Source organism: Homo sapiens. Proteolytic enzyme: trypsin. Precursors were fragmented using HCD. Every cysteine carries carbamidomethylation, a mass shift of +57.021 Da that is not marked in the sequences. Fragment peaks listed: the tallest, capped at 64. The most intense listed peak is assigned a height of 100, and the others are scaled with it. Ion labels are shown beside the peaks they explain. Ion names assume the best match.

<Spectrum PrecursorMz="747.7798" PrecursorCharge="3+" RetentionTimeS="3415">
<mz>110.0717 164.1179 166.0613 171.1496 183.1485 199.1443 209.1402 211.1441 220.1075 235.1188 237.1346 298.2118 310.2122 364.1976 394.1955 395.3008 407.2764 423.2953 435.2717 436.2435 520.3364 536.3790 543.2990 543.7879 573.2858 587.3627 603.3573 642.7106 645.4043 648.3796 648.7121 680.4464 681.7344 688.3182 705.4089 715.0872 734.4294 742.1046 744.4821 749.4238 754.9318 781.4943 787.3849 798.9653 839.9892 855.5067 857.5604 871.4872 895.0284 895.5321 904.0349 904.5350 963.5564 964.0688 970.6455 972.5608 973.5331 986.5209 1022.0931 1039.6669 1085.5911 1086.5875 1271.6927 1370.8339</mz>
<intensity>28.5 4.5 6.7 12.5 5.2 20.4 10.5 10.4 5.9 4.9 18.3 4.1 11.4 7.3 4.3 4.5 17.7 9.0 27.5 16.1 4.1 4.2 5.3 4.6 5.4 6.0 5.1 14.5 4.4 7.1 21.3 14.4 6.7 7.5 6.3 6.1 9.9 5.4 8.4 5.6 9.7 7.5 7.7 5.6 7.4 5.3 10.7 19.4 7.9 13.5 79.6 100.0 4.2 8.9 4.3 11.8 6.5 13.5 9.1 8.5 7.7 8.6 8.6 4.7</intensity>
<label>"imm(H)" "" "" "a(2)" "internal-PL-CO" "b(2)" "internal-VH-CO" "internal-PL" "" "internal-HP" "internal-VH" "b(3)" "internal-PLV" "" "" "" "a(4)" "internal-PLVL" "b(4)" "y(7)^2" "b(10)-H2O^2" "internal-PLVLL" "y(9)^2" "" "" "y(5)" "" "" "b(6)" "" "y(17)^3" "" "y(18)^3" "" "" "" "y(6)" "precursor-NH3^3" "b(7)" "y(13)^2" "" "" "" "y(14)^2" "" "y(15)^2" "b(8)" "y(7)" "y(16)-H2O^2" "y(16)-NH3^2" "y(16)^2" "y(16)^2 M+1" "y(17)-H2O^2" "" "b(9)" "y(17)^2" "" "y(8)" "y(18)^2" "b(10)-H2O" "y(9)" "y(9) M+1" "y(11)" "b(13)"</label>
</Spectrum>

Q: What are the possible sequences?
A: VVVHPLVLLSVVDHFNRIGK, probability 99%